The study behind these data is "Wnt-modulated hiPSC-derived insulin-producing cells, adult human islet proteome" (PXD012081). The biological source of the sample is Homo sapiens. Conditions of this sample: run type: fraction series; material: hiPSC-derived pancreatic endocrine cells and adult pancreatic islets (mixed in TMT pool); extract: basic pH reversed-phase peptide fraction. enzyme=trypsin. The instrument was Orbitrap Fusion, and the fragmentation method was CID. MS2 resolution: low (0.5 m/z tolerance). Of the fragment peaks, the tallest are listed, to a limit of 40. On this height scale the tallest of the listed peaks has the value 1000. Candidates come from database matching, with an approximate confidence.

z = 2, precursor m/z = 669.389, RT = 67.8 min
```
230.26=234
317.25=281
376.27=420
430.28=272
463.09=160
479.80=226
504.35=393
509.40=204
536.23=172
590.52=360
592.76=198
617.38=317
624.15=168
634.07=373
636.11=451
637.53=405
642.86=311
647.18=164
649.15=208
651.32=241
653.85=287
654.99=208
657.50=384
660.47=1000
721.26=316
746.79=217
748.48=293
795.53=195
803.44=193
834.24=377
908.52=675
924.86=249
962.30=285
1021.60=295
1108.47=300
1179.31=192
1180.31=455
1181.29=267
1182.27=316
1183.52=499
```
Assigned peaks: 376.27 [y1], 504.35 [y2], 617.38 [y3], 748.48 [y4], 908.52 [y5], 1021.60 [y6], 317.25 [b1], 430.28 [b2], 590.52 [b3], 721.26 [b4], 660.47 [p-H2O^2+]
Candidate peptides:
* [TMT6plex]-SIC[Carbamidomethyl]MIQK[TMT6plex]	0.99
Modifications: a TMT 6/10/11-plex tag on the N-terminus, carbamidomethylation on C3 and a TMT 6/10/11-plex tag on K7 | Chemical formula: C52[13C]8H106N12[15N]2O15S2 | Theoretical neutral mass: 1336.7613 Da | Matched intensity: 37% | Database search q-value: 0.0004 | From protein: Protein misato homolog 1 (MSTO1, Q9BUK6) | Protein positions: 176-182 | Protein's organism: Homo sapiens | Observed mass: 1336.763 Da | Residues whose order the peaks leave open: none